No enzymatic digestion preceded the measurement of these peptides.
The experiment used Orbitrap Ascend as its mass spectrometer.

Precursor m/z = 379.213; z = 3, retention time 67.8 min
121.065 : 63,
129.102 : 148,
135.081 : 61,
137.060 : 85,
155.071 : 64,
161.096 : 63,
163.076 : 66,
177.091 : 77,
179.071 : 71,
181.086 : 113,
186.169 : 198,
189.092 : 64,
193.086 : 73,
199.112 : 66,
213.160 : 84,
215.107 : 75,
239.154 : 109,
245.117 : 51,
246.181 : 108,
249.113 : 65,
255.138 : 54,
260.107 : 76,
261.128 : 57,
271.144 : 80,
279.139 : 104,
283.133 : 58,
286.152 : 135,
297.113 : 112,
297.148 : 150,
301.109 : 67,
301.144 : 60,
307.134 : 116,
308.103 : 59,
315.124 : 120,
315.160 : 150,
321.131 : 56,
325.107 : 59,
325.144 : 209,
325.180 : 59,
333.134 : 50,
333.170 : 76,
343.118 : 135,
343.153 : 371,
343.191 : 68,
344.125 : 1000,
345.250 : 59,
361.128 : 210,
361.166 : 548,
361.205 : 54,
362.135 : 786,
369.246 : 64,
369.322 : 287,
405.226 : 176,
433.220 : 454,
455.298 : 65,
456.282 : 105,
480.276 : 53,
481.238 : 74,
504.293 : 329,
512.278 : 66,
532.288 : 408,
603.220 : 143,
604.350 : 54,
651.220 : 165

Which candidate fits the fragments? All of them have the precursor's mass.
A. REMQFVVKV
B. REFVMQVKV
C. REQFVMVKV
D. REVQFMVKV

Final answer: B, REFVMQVKV.

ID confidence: fairly high
Peaks accounted for: 246.181 y2 | 286.152 b2 | 345.250 y3 | 405.226 a3 | 433.220 b3 | 455.298 y4-18 | 456.282 y4-17 | 504.293 a4 | 532.288 b4 | 604.350 y5